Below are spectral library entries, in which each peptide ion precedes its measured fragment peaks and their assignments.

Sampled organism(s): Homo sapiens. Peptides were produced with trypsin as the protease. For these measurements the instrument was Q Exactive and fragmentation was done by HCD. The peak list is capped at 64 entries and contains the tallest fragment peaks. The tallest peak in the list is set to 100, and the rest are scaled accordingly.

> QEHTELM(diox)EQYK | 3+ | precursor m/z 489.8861
102.056 46 E immonium
110.072 100 H immonium
129.066 27
129.103 79 y1-H2O
130.087 57 y1-NH3
136.043 48
136.076 92 Y immonium
147.077 13 y2-NH3++
147.113 78 y1
175.085 20
175.119 18
189.082 12 b3-H2O++
197.129 10
212.103 10
221.104 16 internal HT-H2O
230.601 17
231.098 11 internal TE
239.114 13 internal HT
239.606 16 b4-H2O++
240.098 41 b2-H2O
241.080 10 b2-NH3
246.126 10
246.157 20
247.107 11
249.098 11 internal EH-H2O
258.109 17 b2
265.086 20 internal M(diox)E-CO
267.109 11 internal EH
277.122 17 internal LM(diox)
292.164 13 y2-H2O
293.081 39 internal M(diox)E
304.128 15 b5-H2O++
310.106 11
310.177 80 y2
316.146 11
338.159 12
350.146 26
377.157 21 b3-H2O
378.141 51 b3-NH3
420.226 21 y3-H2O
421.140 25 internal M(diox)EQ
421.210 41 y3-NH3
433.184 24
435.162 15
438.236 14 y3
451.195 12 b7++
461.178 46
478.206 10 b4-H2O
479.189 50 b4-NH3
532.242 10
549.267 28 y4-H2O
562.229 14
564.204 15
567.277 38 y4
580.237 13
590.221 44
607.246 17 b5-H2O
608.233 67 b5-NH3
675.308 11
703.305 24
721.313 28 b6-NH3
730.309 55 y5
843.393 25 y6
884.352 11 b7-NH3
P(correct): 90%